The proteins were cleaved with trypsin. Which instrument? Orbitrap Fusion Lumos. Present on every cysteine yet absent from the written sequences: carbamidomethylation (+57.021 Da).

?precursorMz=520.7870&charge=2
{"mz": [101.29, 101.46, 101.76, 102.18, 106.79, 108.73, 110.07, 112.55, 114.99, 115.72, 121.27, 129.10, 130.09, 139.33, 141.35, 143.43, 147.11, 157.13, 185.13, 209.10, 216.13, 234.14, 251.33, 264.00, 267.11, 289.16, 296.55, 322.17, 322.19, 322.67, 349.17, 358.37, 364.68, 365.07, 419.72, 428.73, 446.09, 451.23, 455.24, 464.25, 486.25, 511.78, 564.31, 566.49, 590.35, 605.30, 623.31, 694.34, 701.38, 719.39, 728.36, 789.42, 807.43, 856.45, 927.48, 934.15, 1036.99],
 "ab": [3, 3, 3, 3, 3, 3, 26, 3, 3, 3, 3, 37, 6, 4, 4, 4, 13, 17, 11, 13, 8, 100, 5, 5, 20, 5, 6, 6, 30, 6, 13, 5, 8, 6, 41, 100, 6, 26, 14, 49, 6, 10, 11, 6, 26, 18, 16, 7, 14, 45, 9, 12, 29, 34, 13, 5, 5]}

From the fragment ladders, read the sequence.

The neutral mass is 1039.559 Da for the 2+ precursor at m/z 520.7870.

Reading the y ions from the C-terminus, with water plus a proton (19.018) as the start:
y1 147.11: +128.09 = K
y2 234.14: +87.03 = S
y3 349.17: +115.03 = D
y5 590.35: +241.18 = a gap that could be K + L/I
y6 719.39: +129.04 = E
y7 856.45: +137.06 = H
y8 927.48: +71.03 = A
Subtracting the last y ion from MH+: 113.09 = L/I

b series, N-terminal end first, starting from the mass of a proton (1.007):
b2 185.13: +184.12 = a gap that could be A + L/I
b3 322.19: +137.06 = H
b4 451.23: +129.04 = E
b5 564.31: +113.08 = L/I
b7 807.43: +243.12 = a gap that could be D + K, or G + W, or R + S
Delta (MH+ - H2O - last b): 215.13 = a gap that could be K + S

The complement of y 349.17 lies 128.09 from b 564.31: K

The peptide comes out as IAHELKDSK, calculated mass 1039.566 Da. Note that the steps do not separate L from I.

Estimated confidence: 99%
Fragment assignments: y1 = 147.11, y2 = 234.14, y3 = 349.17, y5 = 590.35, y6 = 719.39, y7 = 856.45, y7^2 = 428.73, y8 = 927.48, y8^2 = 464.25, b2 = 185.13, b3 = 322.19, b4 = 451.23, b5 = 564.31, b7 = 807.43, y1-H2O = 129.10, y1-NH3 = 130.09, y2-H2O = 216.13, y6-H2O = 701.38, y7-H2O^2 = 419.72, y8-H2O^2 = 455.24, b7-H2O = 789.42, a2 = 157.13, precursor-H2O^2 = 511.78, internal AH = 209.10, internal HE = 267.11, internal ELKD = 486.25, H immonium = 110.07